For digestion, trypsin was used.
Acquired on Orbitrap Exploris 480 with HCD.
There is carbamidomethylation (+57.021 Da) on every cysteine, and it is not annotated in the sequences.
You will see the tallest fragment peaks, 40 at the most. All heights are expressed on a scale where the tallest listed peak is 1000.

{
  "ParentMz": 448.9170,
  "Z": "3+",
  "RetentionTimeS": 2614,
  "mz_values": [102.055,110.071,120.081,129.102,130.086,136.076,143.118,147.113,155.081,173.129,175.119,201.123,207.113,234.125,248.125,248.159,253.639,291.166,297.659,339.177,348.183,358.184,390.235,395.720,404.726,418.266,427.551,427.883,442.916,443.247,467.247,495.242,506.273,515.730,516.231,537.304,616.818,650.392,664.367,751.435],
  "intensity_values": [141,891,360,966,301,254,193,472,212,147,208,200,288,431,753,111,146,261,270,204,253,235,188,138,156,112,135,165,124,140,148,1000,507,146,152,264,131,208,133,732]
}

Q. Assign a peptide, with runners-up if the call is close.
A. RSNHVTLFVGSK
Assignment confidence: 99%
Other possibilities: none

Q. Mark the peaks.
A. b4 at 495.24, y1-H2O at 129.10, imm(H) at 110.07, b4²⁺ at 248.13, y7 at 751.44, y1 at 147.11, imm(F) at 120.08, y1-NH3 at 130.09, b5²⁺ at 297.66, y5 at 537.30, y3 at 291.17, b6²⁺ at 348.18, b3 at 358.18, y6 at 650.39, b6-H2O²⁺ at 339.18, internal VT at 201.12, y4 at 390.24, b7²⁺ at 404.73, a4 at 467.25, internal VT-CO at 173.13, precursor-H2O³⁺ M+1 at 443.25, b7-H2O²⁺ at 395.72, precursor-H2O³⁺ at 442.92

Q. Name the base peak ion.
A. Assignment for m/z 495.242: b4, i.e. the first 4 residues (RSNH), charge 1+.